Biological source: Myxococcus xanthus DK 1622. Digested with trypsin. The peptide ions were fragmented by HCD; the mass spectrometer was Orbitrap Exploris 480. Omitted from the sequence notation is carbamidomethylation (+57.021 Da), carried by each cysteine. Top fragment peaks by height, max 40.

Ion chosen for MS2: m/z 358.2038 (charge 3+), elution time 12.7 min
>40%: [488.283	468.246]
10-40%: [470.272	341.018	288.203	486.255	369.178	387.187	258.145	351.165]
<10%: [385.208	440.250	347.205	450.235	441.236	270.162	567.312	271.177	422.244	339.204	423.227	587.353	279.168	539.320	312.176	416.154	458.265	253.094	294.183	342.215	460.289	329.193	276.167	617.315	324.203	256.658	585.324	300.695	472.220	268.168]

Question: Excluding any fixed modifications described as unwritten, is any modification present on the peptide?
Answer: Modifications to report: none.

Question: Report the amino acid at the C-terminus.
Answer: Arginine, R.

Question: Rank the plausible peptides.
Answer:
#1 EKEVVEAIR (probable)

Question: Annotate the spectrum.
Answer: 258.145 [b2], 271.177 [y2-NH3], 288.203 [y2], 294.183 [y5++], 342.215 [y3-NH3], 369.178 [b3-H2O], 387.187 [b3], 441.236 [b8-NH3++], 468.246 [b4-H2O], 470.272 [y4-H2O], 486.255 [b4], 488.283 [y4], 567.312 [b5-H2O], 585.324 [b5], 587.353 [y5]

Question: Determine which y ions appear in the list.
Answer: y2, y4 and y5.

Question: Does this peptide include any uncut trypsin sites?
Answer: 1, namely after K2.

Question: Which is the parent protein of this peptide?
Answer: Glycosyl transferase, group 2 family protein (MXAN_2359, Q1D9U4), residues 25 to 33.

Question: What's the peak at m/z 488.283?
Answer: m/z 488.283 = y4; the last 4 residues (EAIR), charge 1+.